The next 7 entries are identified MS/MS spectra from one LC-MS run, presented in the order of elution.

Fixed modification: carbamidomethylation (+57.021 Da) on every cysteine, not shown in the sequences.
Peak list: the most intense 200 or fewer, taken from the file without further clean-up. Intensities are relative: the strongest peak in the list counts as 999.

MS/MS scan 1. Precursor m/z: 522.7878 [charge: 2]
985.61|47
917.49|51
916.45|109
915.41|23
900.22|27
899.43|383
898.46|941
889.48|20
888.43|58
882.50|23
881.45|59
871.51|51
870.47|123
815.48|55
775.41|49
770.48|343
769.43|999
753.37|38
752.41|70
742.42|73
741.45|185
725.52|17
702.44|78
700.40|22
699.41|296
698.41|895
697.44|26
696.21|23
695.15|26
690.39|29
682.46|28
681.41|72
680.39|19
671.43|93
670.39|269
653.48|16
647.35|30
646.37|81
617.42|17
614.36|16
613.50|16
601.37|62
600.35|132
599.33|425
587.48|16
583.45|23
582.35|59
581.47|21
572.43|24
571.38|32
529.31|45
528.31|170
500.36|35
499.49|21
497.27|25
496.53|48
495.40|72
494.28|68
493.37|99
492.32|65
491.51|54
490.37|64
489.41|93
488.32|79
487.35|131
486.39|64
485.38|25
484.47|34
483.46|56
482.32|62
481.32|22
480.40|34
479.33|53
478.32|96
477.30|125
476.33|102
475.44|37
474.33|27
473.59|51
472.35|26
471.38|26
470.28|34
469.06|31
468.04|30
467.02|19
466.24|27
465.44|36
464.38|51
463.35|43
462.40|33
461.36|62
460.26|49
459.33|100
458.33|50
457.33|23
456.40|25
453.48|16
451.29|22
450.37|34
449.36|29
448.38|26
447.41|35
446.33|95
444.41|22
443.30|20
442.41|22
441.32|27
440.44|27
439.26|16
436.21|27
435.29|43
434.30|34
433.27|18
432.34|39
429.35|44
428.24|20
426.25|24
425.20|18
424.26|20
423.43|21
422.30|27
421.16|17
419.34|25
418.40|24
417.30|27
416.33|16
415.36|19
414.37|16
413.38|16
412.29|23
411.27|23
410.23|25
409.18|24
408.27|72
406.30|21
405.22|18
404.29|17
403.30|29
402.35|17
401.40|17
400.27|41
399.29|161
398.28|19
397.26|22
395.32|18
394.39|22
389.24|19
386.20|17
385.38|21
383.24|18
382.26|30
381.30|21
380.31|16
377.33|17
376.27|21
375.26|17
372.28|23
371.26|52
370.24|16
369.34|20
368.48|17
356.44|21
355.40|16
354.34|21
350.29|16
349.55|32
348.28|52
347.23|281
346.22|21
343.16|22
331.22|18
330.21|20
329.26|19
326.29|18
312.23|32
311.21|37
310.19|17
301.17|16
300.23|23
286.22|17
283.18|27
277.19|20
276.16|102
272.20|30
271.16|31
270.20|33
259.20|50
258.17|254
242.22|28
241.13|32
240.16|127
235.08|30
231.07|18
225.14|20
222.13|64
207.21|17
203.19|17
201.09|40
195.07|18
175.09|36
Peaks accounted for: y2 +EK = 276.16; y3 +A = 347.23; y4 +V = 446.33; y6 +EA = 646.37; y7 +E = 775.41; b2 +RL = 270.20; b3 +E = 399.29; b4 +E = 528.31; b5 +A = 599.33; b6 +V = 698.41; b7 +A = 769.43; b8 +E = 898.46; y2-18 = 258.17; y4-18 = 428.24; b3-18 = 381.30; b3-17 = 382.26; b5-17 = 582.35; b6-17 = 681.41; b7-17 = 752.41; b8-17 = 881.45; a3 = 371.26; a6 = 670.39; a7 = 741.45; y8-18 or a8 = 870.47; b3 13C = 400.27; y4 13C = 447.41; b4 13C = 529.31; b5-17 13C = 583.45; b5 13C = 600.35; y6 13C = 647.35; b6-17 13C = 682.46; b6 13C = 699.41; b7-17 13C = 753.37; b7 13C = 770.48; b8-17 13C = 882.50; b8 13C = 899.43
Proposed sequence: RLEEAVAEK [secure, 99%]
Modified residues: none
Monoisotopic mass: 1043.5611 Da
Error: -0.1 ppm

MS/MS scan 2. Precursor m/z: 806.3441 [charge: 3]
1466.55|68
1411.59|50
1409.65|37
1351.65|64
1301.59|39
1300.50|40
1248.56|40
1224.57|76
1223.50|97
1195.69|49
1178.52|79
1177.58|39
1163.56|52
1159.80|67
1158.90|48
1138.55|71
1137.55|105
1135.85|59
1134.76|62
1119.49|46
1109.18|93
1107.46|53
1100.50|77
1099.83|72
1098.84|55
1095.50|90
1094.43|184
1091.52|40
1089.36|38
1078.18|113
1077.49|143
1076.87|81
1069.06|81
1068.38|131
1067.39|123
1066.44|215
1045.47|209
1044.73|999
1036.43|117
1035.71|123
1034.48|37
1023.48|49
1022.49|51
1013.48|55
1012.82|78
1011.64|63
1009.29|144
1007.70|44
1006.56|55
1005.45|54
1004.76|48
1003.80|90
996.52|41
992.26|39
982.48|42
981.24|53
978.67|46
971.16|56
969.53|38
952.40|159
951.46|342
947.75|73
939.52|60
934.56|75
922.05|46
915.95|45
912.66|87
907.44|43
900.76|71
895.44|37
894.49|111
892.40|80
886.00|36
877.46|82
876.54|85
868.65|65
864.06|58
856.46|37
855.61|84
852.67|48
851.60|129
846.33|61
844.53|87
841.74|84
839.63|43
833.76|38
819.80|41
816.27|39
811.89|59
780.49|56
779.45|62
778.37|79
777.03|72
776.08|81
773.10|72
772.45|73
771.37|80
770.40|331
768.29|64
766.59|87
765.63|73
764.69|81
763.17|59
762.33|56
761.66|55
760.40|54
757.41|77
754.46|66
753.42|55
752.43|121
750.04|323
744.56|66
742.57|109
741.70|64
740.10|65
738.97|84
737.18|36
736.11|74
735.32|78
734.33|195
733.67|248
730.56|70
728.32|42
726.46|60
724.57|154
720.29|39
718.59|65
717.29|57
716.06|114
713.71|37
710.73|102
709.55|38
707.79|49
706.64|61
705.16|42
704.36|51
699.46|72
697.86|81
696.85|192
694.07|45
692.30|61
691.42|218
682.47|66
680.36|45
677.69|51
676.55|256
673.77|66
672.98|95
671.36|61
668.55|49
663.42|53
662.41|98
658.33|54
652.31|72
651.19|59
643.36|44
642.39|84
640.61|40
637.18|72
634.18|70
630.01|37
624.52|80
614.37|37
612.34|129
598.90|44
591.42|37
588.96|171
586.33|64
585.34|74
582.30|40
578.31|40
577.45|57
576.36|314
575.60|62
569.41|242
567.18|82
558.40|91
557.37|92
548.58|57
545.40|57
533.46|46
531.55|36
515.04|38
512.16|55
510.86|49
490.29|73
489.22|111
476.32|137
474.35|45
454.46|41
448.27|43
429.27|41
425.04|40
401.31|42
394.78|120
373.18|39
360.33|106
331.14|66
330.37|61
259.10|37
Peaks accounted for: y4 = 360.33; y5 +E = 489.22; y6 +S = 576.36; y7 +D = 691.42; y8^2 +P = 394.78; y9 +Y = 951.46; y9^2 = 476.32; y10 +D = 1066.44; y12^2 +EQ = 662.41; y18^2 = 1044.73; y18^3 = 696.85; y19^2 +E = 1109.18; b9 = 1094.43; b10 +E = 1223.50; b10^2 = 612.34; b11 +Q = 1351.65; b11^2 = 676.55; b12 +D = 1466.55; y8-18 = 770.40; y11-18^2 = 588.96; y6 13C = 577.45; y7 13C = 692.30; y9 13C = 952.40; y10 13C = 1067.39; b9 13C = 1095.50; b10 13C = 1224.57
Proposed sequence: AEEPCQHEIEQDYPDSEGVGK [secure, 99%]
Modified residues: only the fixed ones
Monoisotopic mass: 2416.0125 Da
Error: -0.8 ppm

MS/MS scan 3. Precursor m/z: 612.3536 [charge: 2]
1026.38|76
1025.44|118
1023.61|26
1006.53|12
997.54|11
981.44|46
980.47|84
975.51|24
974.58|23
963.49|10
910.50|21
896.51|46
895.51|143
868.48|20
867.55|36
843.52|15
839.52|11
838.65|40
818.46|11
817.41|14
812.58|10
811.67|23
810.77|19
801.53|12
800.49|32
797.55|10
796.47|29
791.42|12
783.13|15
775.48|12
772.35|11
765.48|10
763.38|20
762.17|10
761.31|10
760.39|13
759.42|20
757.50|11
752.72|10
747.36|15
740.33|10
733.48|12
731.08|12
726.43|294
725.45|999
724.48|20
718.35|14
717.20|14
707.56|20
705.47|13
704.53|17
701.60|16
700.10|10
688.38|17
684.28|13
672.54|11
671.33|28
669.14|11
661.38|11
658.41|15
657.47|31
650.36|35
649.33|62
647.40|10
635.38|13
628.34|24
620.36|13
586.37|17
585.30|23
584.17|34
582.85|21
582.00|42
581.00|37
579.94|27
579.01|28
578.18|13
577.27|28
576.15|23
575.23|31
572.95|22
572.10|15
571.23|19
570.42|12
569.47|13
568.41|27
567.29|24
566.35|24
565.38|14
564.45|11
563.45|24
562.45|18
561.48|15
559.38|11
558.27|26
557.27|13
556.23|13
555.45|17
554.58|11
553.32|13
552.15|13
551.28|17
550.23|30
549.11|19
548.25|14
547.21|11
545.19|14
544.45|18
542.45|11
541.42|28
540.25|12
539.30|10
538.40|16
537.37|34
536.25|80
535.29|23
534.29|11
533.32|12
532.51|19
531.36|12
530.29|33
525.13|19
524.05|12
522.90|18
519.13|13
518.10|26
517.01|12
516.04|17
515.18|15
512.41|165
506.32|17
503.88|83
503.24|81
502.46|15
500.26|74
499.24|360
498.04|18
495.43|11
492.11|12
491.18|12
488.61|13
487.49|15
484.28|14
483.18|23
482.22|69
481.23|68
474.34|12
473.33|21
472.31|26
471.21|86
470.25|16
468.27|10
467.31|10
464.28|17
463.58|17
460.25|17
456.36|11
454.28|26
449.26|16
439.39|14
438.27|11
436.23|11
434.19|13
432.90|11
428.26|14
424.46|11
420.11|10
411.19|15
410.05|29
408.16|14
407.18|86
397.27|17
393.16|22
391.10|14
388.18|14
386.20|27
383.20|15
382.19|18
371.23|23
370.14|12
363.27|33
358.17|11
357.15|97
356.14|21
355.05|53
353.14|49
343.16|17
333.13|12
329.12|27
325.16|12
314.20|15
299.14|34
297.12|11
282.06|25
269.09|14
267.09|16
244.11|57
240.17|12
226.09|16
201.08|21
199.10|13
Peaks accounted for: y2 +PK = 244.11; y3 +L = 357.15; y5 +AL = 541.42; y6 +S = 628.34; y7 +P = 725.45; y9 +GL = 895.51; y10 +Q = 1023.61; y10^2 = 512.41; b2 +AE = 201.08; b3 +Q = 329.12; b4 +G = 386.20; b5 +L = 499.24; b9 = 867.55; b10 +L = 980.47; y10-18^2 = 503.24; b5-18 = 481.23; b5-17 = 482.22; a5 = 471.21; y3 13C = 358.17; b5-17 13C = 483.18; b5 13C = 500.26; y5 13C = 542.45; y7 13C = 726.43; b9 13C = 868.48; y9 13C = 896.51; b10 13C = 981.44
Proposed sequence: AEQGLPSALLPK [secure, 99%]
Modified residues: none
Monoisotopic mass: 1222.6921 Da
Error: +0.4 ppm

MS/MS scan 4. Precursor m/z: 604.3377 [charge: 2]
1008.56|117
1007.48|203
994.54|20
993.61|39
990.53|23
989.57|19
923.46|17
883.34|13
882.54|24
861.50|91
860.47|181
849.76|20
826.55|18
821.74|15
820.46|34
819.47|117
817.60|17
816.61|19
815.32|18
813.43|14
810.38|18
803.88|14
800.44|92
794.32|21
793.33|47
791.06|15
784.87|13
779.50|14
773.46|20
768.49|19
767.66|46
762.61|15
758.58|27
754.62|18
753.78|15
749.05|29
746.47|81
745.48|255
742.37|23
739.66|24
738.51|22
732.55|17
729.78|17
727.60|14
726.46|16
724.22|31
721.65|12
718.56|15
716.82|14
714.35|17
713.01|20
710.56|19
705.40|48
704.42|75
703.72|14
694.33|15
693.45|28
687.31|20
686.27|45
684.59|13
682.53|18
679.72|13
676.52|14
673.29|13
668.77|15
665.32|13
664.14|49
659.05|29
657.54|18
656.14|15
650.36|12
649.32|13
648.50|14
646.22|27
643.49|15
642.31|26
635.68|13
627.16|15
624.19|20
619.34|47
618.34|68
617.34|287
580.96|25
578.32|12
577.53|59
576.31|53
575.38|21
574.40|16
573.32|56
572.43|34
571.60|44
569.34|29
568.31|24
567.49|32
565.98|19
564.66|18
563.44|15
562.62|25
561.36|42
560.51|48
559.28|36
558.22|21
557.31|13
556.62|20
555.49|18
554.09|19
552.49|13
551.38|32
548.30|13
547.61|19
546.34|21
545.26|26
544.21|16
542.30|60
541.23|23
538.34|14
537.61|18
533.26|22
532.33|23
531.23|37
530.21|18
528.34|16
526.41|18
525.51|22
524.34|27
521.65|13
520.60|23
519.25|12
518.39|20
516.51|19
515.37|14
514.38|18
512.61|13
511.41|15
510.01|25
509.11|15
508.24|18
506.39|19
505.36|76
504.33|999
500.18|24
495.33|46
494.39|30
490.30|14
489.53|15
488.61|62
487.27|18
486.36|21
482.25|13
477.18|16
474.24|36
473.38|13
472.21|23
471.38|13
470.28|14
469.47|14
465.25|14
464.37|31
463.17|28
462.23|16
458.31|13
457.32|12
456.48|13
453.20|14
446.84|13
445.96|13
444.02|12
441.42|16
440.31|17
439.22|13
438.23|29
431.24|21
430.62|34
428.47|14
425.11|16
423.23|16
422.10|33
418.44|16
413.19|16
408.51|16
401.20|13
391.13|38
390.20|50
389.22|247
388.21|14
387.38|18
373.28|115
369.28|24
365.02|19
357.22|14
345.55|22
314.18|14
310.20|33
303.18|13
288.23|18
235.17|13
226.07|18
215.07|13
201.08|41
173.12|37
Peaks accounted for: y3 +TLR = 389.22; y4 +D = 504.33; y5 +L = 617.34; y6 +K = 745.48; y6^2 = 373.28; y7 +D = 860.47; y8 +F = 1007.48; b2 +SI = 201.08; b4 +FD = 463.17; b6 +KL = 704.42; b7 +D = 819.47; y8-17 = 990.53; b5-18 = 573.32; a2 = 173.12; y3 13C = 390.20; y4 13C = 505.36; b5-18 13C = 574.40; y5 13C = 618.34; y6 13C = 746.47; b7 13C = 820.46; y7 13C = 861.50; y8 13C = 1008.56
Proposed sequence: SIFDKLDTLR [secure, 99%]
Modified residues: none
Monoisotopic mass: 1206.6608 Da
Error: +0.0 ppm

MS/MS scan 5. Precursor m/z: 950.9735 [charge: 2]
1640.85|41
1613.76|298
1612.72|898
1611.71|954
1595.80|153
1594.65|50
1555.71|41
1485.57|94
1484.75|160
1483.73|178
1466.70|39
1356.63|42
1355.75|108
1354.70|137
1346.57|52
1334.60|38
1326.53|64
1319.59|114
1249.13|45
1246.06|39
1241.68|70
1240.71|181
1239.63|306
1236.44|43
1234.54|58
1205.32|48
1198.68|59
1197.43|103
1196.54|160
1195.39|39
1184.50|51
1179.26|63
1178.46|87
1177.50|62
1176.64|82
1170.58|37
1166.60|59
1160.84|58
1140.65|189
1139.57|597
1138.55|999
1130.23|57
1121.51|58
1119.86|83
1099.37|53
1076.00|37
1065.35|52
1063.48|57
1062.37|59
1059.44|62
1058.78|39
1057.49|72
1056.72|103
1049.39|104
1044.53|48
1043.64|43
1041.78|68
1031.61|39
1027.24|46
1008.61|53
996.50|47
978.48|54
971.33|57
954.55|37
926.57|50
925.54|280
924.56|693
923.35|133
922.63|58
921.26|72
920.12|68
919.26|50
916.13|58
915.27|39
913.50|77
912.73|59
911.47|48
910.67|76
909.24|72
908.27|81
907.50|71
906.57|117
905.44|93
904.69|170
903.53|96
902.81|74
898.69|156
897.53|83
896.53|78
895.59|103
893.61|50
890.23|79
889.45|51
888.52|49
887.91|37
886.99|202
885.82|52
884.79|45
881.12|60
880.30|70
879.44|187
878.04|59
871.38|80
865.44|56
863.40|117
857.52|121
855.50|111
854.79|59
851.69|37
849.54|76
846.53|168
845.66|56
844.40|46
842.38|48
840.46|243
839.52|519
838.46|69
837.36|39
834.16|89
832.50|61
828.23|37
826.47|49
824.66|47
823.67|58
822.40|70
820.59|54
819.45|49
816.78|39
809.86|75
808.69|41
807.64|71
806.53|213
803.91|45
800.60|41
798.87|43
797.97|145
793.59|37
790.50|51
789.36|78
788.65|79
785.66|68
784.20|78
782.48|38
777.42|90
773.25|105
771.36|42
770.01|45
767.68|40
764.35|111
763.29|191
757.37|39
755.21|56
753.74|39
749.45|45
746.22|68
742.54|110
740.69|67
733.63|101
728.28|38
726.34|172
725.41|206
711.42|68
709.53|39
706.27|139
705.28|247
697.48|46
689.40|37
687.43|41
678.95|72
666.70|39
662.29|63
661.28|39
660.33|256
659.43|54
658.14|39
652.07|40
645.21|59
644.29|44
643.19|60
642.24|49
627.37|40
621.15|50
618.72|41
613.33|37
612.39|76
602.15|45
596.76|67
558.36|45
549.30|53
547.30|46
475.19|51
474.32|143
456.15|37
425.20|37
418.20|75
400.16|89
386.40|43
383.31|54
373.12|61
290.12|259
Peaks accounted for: y3 +PSS = 290.12; y4 +Q = 418.20; y5 +E = 547.30; y6 +D = 662.29; y7 +T = 763.29; y9 +LW = 1062.37; y10 +N = 1176.64; b3 +LLR = 383.31; b5 +DN = 612.39; b6 +L = 725.41; b7 +N = 839.52; b9 +LW = 1138.55; b10 +T = 1239.63; b11 +D = 1354.70; b12 +E = 1483.73; b12^2 = 742.54; b13 +Q = 1611.71; b13^2 = 806.53; y4-18 = 400.16; y6-17 = 645.21; y7-17 = 746.22; b7-17 = 822.40; b12-17 = 1466.70; a8 = 924.56; b5 13C = 613.33; y7 13C = 764.35; b7 13C = 840.46; b9 13C = 1139.57; y10 13C = 1177.50; b10 13C = 1240.71; b11 13C = 1355.75; b12 13C = 1484.75; b13 13C = 1612.72
Proposed sequence: LLRDNLNLWTDEQPSS [secure, 99%]
Modified residues: none
Monoisotopic mass: 1899.9327 Da
Error: -0.1 ppm

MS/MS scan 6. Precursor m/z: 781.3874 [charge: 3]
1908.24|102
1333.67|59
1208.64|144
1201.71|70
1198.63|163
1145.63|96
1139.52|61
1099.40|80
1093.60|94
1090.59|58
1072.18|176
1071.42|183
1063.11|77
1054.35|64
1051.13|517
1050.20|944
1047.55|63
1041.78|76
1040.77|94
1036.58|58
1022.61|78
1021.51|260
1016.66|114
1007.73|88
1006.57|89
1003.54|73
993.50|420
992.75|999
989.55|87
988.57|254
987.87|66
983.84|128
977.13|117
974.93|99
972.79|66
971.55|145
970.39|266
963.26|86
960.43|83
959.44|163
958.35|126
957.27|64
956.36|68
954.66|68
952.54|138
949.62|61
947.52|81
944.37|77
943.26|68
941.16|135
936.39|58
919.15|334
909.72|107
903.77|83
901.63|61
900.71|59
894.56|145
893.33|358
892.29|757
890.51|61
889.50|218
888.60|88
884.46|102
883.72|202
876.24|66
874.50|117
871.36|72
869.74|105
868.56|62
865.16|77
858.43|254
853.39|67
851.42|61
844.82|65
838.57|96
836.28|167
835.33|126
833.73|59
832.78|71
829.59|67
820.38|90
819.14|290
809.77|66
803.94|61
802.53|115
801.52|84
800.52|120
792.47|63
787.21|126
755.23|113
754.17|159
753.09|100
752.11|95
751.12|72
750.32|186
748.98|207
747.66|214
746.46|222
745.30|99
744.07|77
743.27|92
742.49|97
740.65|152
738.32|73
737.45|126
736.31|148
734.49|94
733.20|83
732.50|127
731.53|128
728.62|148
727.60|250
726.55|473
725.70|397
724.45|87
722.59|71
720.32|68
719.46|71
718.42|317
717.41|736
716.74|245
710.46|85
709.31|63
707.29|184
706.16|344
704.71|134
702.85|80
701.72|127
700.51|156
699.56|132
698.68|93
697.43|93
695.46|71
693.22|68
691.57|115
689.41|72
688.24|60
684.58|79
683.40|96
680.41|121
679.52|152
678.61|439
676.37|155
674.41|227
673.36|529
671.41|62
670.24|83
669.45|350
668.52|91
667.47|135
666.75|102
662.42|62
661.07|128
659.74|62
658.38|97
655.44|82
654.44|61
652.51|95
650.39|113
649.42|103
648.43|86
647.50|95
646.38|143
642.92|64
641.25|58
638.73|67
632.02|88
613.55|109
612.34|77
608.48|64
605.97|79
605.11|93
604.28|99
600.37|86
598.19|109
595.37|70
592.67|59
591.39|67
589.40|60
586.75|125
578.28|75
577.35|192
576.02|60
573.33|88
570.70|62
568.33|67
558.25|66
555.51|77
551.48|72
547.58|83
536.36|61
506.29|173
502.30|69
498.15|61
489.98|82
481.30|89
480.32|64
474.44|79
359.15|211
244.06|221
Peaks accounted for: y2 +PK = 244.06; y3 +D = 359.15; y4 +F = 506.29; y5 +A = 577.35; y6 +E = 706.16; y7 +E = 835.33; y8 +G = 892.29; y9 +E = 1021.51; y20^2 = 1071.42; b7 = 655.44; b8 +H = 792.47; b10 +TL = 1006.57; b11 +S = 1093.60; b11^2 = 547.58; b12 +D = 1208.64; b16^2 = 819.14; b17^2 +E = 883.72; b18^2 +A = 919.15; b19^2 +F = 992.75; b20^2 +D = 1050.20; y6-18 = 688.24; b14^2 or y13^2 = 725.70; y5 13C = 578.28; y6 13C = 707.29; y9 13C = 1022.61
Proposed sequence: VTGAQVVHTLSDLEGEEAFDPK [secure, 99%]
Modified residues: none
Monoisotopic mass: 2341.1438 Da
Error: -1.5 ppm

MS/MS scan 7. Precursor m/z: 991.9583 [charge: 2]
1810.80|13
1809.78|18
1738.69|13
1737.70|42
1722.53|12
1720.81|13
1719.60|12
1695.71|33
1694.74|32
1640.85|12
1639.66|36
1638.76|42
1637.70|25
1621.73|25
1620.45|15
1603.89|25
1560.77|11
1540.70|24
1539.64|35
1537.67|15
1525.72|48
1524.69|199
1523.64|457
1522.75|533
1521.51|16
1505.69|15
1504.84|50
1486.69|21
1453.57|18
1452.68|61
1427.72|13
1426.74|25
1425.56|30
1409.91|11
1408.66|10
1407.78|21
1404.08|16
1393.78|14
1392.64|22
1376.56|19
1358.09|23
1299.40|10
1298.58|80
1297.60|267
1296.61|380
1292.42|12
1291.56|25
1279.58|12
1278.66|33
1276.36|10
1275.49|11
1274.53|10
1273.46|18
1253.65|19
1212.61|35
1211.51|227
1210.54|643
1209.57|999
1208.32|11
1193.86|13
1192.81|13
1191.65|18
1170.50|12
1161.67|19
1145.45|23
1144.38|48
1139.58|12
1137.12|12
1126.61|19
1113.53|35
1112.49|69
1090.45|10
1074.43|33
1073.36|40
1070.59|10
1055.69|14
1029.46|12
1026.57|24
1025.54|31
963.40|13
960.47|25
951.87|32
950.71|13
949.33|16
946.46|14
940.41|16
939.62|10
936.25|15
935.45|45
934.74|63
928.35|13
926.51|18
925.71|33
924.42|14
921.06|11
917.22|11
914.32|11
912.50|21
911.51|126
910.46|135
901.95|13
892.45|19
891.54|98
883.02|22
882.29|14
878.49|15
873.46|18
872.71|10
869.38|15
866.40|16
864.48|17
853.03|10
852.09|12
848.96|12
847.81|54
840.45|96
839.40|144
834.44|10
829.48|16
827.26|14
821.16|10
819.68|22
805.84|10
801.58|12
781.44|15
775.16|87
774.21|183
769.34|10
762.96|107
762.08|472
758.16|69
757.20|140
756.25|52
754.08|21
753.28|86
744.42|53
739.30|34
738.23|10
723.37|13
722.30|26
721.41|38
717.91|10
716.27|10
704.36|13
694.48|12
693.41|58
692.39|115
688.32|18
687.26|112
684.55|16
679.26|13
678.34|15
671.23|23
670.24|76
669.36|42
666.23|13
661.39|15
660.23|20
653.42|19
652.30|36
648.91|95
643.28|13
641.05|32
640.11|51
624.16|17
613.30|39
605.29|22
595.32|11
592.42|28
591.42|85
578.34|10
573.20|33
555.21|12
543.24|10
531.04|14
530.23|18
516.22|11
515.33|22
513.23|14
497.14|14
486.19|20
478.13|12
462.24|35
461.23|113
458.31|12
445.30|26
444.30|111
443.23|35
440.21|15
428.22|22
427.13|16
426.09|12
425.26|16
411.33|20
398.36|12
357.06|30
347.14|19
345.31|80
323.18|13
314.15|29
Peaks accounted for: y3 +VAR = 345.31; y4 +V = 444.30; y5 +F = 591.42; y6 +T = 692.39; y7 +F = 839.40; y8 +A = 910.46; y9 +D = 1025.54; y10 +S = 1112.49; y11 +P = 1209.57; y11^2 = 605.29; y12 +S = 1296.61; y12^2 = 648.91; y14 +PE = 1522.75; y14^2 = 762.08; y15 +D = 1637.70; y16 +G = 1694.74; y17^2 +S = 891.54; b5 = 461.23; b7 +PE = 687.26; b8 +S = 774.21; b11 +PSD = 1073.36; b12 +A = 1144.38; b13 +F = 1291.56; b14 +T = 1392.64; b15 +F = 1539.64; b16 +V = 1638.76; b17 +V = 1737.70; y12-18 = 1278.66; b5-18 = 443.23; b7-18 = 669.36; b7-17 = 670.24; b8-18 = 756.25; b8-17 = 757.20; b16-17 = 1621.73; y4 13C = 445.30; b5 13C = 462.24; y5 13C = 592.42; b7-17 13C = 671.23; b7 13C = 688.32; y6 13C = 693.41; b8-17 13C = 758.16; b8 13C = 775.16; y7 13C = 840.45; y9 13C = 1026.57; b11 13C = 1074.43; y10 13C = 1113.53; b12 13C = 1145.45; y11 13C = 1210.54; b13 13C = 1292.42; y12 13C = 1297.60; b14 13C = 1393.78; y14 13C = 1523.64; b15 13C = 1540.70; b16 13C = 1639.66; y16 13C = 1695.71; b17 13C = 1738.69
Proposed sequence: NSSGDPESPSDAFTFVVAR [secure, 99%]
Modified residues: none
Monoisotopic mass: 1981.9017 Da
Error: +0.2 ppm

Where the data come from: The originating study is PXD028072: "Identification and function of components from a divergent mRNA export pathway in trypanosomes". Taxon: Trypanosoma cruzi Dm28c. Sample details: strain: Dm28c; genotype: wild type. The peptides come from proteins digested with trypsin. Note that the instrument was LTQ Orbitrap XL ETD. Low-resolution MS/MS; allow 0.5 m/z on fragment masses.